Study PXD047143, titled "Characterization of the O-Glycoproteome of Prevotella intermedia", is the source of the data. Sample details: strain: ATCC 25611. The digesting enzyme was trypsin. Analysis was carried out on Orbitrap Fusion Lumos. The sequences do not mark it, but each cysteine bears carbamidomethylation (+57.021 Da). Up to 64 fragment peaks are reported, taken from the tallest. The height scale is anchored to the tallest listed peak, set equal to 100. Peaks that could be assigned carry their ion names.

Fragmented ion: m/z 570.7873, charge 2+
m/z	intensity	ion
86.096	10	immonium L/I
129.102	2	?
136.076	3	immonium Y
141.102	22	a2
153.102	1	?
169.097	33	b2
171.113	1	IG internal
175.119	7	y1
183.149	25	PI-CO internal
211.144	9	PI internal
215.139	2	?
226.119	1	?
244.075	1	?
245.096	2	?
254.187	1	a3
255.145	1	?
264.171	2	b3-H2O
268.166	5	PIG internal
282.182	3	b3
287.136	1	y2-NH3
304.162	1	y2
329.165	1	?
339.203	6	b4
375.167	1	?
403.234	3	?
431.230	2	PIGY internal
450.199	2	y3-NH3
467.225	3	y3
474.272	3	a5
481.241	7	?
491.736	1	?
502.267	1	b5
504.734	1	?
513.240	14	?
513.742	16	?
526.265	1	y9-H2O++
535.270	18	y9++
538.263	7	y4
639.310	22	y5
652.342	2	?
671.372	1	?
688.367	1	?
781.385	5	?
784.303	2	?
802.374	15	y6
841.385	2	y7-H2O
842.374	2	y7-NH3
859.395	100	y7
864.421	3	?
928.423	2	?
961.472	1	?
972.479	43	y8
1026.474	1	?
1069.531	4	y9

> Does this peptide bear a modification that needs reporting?
No, nothing to report.

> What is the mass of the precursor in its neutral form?
The neutral mass is 1139.560 Da, from (m/z − 1.00728) × 2.

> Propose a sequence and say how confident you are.
APIGYTAYER
Reliability: 99%

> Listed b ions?
b2, b3, b4 and b5.

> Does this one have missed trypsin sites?
No.

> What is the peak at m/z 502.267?
m/z 502.267 is identified as b5, representing the first 5 residues (APIGY), charge 1+.

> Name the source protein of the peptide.
Peptidase M6 (CUB97_03000, A0A2M8M7Z6), residues 367 to 376 (shared; other genes: 13).